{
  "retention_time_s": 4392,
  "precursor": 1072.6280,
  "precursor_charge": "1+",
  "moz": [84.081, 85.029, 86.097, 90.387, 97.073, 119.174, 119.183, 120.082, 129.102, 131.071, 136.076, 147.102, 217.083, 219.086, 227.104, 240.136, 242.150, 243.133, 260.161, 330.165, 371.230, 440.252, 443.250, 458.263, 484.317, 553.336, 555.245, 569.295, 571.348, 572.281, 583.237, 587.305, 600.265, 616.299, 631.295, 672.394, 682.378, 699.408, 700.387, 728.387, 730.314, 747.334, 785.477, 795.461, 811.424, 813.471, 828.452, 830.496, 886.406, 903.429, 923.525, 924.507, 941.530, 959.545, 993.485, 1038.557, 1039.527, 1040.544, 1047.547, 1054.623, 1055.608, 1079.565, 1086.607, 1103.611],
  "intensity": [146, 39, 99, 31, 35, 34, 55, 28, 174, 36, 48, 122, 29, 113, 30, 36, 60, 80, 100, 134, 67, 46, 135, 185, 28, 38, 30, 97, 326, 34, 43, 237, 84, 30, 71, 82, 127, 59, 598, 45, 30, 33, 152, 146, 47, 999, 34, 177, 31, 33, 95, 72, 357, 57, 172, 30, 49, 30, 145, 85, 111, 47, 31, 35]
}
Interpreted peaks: 84.081 -> imm K-17, 86.097 -> imm L/I, 217.083 -> internal SE, 242.150 -> y2-18, 243.133 -> b2, 260.161 -> y2, 330.165 -> internal SEL, 371.230 -> b3, 440.252 -> b4-18, 443.250 -> internal SELI, 458.263 -> b4, 569.295 -> b5-18, 587.305 -> b5, 672.394 -> a6, 682.378 -> b6-18, 700.387 -> b6, 785.477 -> a7, 795.461 -> b7-18, 813.471 -> b7, 830.496 -> y7, 923.525 -> b8-18, 924.507 -> b8-17, 941.530 -> b8, 959.545 -> y8, 1054.623 -> p-18, 1055.608 -> p-17
Assignment: LEKSELIQL (0.99)
PTMs: none
Theoretical neutral mass: 1071.6176 Da
Error: +2.9 ppm
Measured neutral mass: 1071.621 Da

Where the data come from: The sample analysed here came from Homo sapiens. The study asks how the aminopeptidase ERAP2 shapes the peptide repertoire presented by HLA-B*40:02, an MHC class I allele linked to ankylosing spondylitis. HLA-B*40:02-bound peptides from wild-type and CRISPR ERAP2-knockout C1R-B*40:02 transfectant cells were compared by label-free quantitative LC-MS/MS, with three independent preparations per cell line. Protease: none. Data were collected with HCD fragmentation on Q Exactive.